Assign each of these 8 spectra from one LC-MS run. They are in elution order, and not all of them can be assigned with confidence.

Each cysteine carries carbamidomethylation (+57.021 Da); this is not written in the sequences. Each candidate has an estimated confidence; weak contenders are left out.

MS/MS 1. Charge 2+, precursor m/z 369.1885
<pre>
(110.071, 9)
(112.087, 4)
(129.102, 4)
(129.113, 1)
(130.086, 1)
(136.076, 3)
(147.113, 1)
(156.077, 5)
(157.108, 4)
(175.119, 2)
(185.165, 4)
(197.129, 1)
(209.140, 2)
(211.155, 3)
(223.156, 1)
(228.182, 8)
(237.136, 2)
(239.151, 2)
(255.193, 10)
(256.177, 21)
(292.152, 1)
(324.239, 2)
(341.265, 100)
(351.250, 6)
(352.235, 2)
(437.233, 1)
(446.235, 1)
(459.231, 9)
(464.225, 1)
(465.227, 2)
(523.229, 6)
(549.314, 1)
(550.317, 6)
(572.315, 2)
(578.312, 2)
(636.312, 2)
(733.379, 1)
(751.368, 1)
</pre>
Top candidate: PGHAAER [65%]; alternatively none of these [35%]
Annotation: imm(H) 110.071 | imm(R-17) 112.087 | imm(R) 129.113 | y1-18 157.108 | y1 175.119 | y5^2 292.152 | y4 446.235

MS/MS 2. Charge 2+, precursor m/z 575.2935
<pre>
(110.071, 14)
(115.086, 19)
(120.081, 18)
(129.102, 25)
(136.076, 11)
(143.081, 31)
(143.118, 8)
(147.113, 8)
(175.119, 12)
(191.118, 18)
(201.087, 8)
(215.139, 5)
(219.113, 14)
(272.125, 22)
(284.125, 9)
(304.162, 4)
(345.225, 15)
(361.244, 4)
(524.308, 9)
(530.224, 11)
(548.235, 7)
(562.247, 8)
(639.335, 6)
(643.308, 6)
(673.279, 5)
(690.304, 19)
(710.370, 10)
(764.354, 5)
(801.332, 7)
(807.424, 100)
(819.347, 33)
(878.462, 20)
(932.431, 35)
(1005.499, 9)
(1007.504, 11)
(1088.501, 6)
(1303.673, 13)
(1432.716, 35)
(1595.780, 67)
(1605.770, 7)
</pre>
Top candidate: AAEAPADYTIK [99%]
Modified residues: none
Backbone bonds with an ion: 8 of 10
Annotation: a2 115.086 | y1-18 129.102 | imm(Y) 136.076 | b2 143.081 | y1 147.113 | b3 272.125 | int(PAD) 284.125 | y3 361.244 | y4 524.308 | int(PADYT) 548.235 | y5 639.335 | y6 710.370 | y7 807.424 | y8 878.462 | y9 1007.504

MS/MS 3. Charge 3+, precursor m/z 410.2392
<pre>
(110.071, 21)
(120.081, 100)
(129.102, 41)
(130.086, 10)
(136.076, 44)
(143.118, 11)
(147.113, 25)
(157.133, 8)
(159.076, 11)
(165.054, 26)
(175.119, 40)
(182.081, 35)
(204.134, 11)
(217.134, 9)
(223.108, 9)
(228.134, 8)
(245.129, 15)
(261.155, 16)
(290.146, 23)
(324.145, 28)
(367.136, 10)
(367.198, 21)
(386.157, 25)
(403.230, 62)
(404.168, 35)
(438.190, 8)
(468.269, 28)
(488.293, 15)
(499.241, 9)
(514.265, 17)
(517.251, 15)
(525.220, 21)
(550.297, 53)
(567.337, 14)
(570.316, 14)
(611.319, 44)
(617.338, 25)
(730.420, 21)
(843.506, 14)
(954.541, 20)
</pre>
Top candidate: SAVQLLEAGGKR [99%]
Modified residues: none
Backbone bonds with an ion: 6 of 11
Annotation: b2 159.076 | y1 175.119 | y5 488.293 | y6 617.338 | y7 730.420 | y8 843.506 | y9-17 954.541

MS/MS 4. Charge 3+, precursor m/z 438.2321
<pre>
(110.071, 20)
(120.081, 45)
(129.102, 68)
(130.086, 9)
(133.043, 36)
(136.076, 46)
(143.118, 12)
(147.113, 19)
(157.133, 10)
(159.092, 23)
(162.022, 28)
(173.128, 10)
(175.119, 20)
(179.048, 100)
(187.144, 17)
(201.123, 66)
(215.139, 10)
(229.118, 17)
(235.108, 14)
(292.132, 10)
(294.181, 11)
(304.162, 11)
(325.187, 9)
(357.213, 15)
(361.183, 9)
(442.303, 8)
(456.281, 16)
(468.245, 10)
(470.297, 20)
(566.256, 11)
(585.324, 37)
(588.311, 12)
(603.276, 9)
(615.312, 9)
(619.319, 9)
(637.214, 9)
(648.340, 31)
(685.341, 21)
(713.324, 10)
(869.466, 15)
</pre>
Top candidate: KFDETVEVAFK [60%]; alternatively none of these [40%]
Annotation: imm(F) 120.081 | y1-18 129.102 | y1-17 130.086 | y1 147.113 | y2 294.181 | b5-18 603.276

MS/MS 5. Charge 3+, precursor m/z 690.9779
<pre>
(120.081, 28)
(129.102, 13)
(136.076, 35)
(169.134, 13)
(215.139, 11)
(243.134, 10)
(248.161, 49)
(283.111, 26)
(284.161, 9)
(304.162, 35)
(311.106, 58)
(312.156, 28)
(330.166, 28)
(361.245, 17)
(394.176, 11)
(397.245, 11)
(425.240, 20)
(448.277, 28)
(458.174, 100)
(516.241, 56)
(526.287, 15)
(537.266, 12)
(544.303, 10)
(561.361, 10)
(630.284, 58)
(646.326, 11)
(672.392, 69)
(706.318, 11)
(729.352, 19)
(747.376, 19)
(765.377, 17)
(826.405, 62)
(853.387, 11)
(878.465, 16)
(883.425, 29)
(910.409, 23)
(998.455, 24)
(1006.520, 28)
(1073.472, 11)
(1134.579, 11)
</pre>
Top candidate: KFDEWFGYN[Deamidated]GPVNPDER [99%]
Modified residues: deamidation on N9
Backbone bonds with an ion: 10 of 16
Annotation: imm(F) 120.081 | imm(Y) 136.076 | y2 304.162 | y4 516.241 | y5 630.284 | b5 706.318 | y6 729.352 | y7 826.405 | b6 853.387 | y8 883.425 | b7 910.409 | y9 998.455 | b8 1073.472

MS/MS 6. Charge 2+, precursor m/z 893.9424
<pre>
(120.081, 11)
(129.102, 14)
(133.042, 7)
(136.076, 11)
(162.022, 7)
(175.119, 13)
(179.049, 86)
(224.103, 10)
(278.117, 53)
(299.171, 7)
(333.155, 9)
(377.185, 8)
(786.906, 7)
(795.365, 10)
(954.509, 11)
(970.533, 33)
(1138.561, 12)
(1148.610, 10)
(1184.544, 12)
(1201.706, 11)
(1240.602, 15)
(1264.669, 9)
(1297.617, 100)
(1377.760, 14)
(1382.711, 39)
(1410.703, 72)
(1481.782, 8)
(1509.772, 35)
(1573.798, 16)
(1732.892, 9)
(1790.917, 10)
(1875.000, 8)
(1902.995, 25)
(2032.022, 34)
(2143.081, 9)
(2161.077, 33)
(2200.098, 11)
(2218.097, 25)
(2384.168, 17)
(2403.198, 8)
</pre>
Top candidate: LANYLIEHGNDGIVVC [90%]
Modified residues: only the fixed ones
Backbone bonds with an ion: 7 of 15
Annotation: imm(C(cam)) 133.042 | imm(Y) 136.076 | y1 179.049 | y2 278.117 | b3 299.171 | y3 377.185 | b8 954.509 | b11 1240.602 | b12 1297.617 | a13 1382.711 | b13 1410.703 | a14 1481.782 | b14 1509.772

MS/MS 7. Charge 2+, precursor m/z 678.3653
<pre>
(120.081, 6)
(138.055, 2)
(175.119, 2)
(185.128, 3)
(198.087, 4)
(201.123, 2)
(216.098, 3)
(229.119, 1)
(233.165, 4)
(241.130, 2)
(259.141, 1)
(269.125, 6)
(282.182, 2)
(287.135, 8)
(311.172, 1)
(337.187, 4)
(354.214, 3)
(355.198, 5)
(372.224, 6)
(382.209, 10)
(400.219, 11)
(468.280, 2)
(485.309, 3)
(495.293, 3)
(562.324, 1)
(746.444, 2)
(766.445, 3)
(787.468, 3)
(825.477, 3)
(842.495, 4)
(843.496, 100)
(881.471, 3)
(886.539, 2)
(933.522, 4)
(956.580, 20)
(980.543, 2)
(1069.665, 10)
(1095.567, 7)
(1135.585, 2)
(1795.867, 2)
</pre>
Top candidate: FIDVDTLYTLR [90%]
Modified residues: none
Backbone bonds with an ion: 5 of 10
Annotation: imm(F) 120.081 | y1 175.119 | a2 233.165 | y3-17 372.224 | y6 766.445 | y7 881.471 | y8 980.543 | y9 1095.567

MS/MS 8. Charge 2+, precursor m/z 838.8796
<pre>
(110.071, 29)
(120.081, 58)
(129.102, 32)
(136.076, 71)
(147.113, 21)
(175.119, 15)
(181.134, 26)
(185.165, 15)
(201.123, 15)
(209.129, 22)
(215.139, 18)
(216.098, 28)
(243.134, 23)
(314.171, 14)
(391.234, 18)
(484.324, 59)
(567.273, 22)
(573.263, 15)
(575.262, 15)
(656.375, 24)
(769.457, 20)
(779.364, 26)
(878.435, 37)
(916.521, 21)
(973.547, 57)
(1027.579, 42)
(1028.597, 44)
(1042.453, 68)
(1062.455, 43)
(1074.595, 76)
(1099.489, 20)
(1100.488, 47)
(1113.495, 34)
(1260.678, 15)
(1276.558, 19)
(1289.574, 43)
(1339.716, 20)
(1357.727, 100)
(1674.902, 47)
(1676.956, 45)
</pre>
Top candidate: SAIEYAPFEFMDEK [85%]; alternatively none of these [15%]
Modified residues: none
Backbone bonds with an ion: 4 of 13
Annotation: imm(F) 120.081 | y1-18 129.102 | imm(Y) 136.076 | y1 147.113 | y8 1042.453 | y9 1113.495 | y10 1276.558

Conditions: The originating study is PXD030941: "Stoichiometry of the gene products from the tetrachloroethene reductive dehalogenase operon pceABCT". The digestion used trypsin. Spectra from Orbitrap Exploris 480.